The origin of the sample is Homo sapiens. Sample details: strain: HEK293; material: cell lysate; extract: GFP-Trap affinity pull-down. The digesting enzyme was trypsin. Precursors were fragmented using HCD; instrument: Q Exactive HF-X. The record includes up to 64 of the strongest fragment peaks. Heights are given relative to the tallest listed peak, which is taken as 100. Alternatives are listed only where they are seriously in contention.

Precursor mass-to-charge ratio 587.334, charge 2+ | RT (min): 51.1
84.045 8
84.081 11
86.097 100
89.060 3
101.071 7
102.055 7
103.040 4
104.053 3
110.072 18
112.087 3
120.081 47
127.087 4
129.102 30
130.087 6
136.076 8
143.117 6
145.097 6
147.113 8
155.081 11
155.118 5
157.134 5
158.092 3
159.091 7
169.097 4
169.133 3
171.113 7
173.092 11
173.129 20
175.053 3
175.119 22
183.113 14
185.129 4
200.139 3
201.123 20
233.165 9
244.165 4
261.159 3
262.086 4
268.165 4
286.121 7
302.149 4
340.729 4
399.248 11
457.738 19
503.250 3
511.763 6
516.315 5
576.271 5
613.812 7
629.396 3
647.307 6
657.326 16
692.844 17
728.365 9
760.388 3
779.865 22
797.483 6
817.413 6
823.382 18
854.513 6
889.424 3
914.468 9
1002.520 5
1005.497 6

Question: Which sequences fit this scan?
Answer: ATFGPAIAAVQK
Probability: 0.99

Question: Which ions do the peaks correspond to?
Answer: imm Q-NH3 84.05, imm K-NH3 84.08, imm L/I 86.10, imm Q 101.07, imm F 120.08, y1-H2O 129.10, y1-NH3 130.09, a2 145.10, y1 147.11, b2-H2O 155.08, b2 173.09, b3-H2O 302.15, y8²⁺ 399.25, y5 516.32, y6 629.40, y8 797.48, y9 854.51